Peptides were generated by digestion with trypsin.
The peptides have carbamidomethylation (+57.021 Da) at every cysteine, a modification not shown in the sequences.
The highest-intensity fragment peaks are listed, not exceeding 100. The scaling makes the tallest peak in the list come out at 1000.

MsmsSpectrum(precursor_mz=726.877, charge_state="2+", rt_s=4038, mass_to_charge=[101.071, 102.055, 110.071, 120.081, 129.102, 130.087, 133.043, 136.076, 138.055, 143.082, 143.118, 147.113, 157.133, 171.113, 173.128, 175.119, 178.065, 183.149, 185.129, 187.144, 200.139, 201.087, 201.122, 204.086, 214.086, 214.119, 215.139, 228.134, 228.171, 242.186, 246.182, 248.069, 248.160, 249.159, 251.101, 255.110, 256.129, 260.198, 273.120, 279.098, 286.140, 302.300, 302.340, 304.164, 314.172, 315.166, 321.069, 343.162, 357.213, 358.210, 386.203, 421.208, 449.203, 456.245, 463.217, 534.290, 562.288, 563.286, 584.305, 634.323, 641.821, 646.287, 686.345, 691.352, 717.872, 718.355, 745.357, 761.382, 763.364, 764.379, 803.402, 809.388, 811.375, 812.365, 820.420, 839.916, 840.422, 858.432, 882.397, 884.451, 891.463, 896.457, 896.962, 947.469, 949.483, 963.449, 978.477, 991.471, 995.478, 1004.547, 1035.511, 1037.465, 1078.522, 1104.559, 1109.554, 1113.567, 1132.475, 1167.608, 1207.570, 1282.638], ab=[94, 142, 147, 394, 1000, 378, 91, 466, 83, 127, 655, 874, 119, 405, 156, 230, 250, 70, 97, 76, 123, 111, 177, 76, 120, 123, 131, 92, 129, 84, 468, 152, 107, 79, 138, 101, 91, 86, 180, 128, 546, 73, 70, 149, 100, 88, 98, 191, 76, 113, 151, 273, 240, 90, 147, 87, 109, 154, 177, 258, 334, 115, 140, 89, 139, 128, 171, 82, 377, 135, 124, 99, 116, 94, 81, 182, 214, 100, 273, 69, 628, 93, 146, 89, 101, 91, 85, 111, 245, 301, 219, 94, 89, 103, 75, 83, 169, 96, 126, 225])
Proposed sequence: AE[+14.0157]AYLKEAGMEVK, probability 0.70
Precursor neutral mass: 1451.739 Da
Fragment annotation: 102.055 is immonium E, 129.102 is y(1)-H2O, 130.087 is y(1)-NH3, 136.076 is immonium Y, 147.113 is y(1), 228.171 is y(2)-H2O, 246.182 is y(2), 286.140 is b(3), 357.213 is y(3)-H2O, 386.203 is int(KEAG), 421.208 is a(4), 449.203 is b(4), 534.290 is a(5), 562.288 is b(5), 563.286 is y(5), 584.305 is y(10)++, 634.323 is y(6), 691.352 is y(12)++, 717.872 is precursor-H2O++, 718.355 is precursor-NH3++, 745.357 is y(7)-H2O, 763.364 is y(7), 891.463 is y(8), 1004.547 is y(9), 1078.522 is b(10), 1167.608 is y(10), 1207.570 is b(11)